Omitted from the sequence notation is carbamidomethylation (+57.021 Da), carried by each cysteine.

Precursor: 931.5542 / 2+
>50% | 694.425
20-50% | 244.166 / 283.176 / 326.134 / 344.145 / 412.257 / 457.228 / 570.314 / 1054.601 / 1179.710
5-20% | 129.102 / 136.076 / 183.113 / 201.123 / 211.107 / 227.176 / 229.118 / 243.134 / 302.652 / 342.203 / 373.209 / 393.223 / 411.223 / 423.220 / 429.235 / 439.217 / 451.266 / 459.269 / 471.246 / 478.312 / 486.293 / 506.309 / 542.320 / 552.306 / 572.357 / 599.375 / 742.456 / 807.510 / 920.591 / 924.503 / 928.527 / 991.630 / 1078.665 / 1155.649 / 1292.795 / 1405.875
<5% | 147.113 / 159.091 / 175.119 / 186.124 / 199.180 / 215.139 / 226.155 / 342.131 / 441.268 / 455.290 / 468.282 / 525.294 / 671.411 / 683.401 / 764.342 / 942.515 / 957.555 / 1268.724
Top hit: EVDIIITSALIPGKPAPK [very high, 99%]
Error: +0.7 ppm
Matched intensity: 76%
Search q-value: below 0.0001
Measured neutral mass: 1861.094 Da
Order not fixed by the main ion series: E1-V2, P12-K14, P15-A16
Annotation:
| m/z | ion |
|---|---|
| 129.10 | y1-H2O |
| 147.11 | y1 |
| 186.12 | int. GK |
| 199.18 | int. II-CO |
| 201.12 | a2 |
| 211.11 | b2-H2O |
| 215.14 | int. IT |
| 226.16 | y2-H2O |
| 227.18 | int. II |
| 229.12 | b2 |
| 244.17 | y2 |
| 283.18 | int. PGK |
| 326.13 | b3-H2O |
| 342.20 | int. DII |
| 344.15 | b3 |
| 373.21 | int. ITSA |
| 412.26 | y4 |
| 429.24 | a4 |
| 439.22 | b4-H2O |
| 441.27 | int. VDII |
| 451.27 | int. PGKPA |
| 455.29 | int. DIII |
| 457.23 | b4 |
| 542.32 | a5 |
| 552.31 | b5-H2O |
| 570.31 | b5 |
| 683.40 | b6 |
| 694.43 | y7 |
| 807.51 | y8 |
| 920.59 | y9 |
| 924.50 | b9-H2O |
| 942.52 | b9 |
| 991.63 | y10 |
| 1078.67 | y11 |
| 1179.71 | y12 |
| 1292.80 | y13 |
| 1405.88 | y14 |

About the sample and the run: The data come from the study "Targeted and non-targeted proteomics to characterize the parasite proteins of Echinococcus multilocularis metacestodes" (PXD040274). Sample from Echinococcus multilocularis. Enzymatic digestion was performed using trypsin. The experiment used HCD for fragmentation.